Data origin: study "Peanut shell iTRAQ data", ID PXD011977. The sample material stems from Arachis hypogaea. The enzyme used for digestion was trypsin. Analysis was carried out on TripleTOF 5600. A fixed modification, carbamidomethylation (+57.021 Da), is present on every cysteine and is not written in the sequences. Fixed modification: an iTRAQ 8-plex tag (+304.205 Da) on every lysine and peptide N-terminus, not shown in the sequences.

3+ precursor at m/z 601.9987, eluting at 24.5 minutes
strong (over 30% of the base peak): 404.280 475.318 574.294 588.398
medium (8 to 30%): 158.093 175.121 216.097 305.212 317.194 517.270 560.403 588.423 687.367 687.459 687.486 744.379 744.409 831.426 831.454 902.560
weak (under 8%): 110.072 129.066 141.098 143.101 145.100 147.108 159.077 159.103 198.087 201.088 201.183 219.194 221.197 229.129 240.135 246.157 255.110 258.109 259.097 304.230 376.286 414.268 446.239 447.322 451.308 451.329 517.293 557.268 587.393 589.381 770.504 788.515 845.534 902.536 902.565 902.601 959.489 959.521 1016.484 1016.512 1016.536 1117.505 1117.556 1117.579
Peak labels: 175.121 -> y1; 246.157 -> y2; 317.194 -> y3; 159.103 -> y3++; 446.239 -> y4; 517.270 -> y5; 574.294 -> y6; 687.367 -> y7; 744.409 -> y8; 831.426 -> y9; 959.489 -> y11; 1016.512 -> y12; 1117.556 -> y13; 404.280 -> b1; 475.318 -> b2; 588.398 -> b3; 687.459 -> b4; 788.515 -> b5; 845.534 -> b6; 902.560 -> b7; 158.093 -> y1-NH3; 229.129 -> y2-NH3; 557.268 -> y6-NH3; 770.504 -> b5-H2O; 376.286 -> a1; 447.322 -> a2; 560.403 -> a3; 129.066 -> internal-GA; 159.077 -> internal-TG; 198.087 -> internal-TGG-H2O; 201.088 -> internal-AE; 216.097 -> internal-TGG; 258.109 -> internal-GAE; 305.212 -> cleaved tag
Best hit: VAIVTGGASGIGAEAAR - very strong
Molecular formula: C70[13C]7H134N23[15N]O25 | Precursor mass error: -22.9 ppm | Backbone bonds with an ion: 16 of 16 | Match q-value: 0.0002 | Source protein: Chorismate synthase (Ahy_B06g080762, A0A444YJ24) | Species: Arachis hypogaea | Observed mass: 1802.974 Da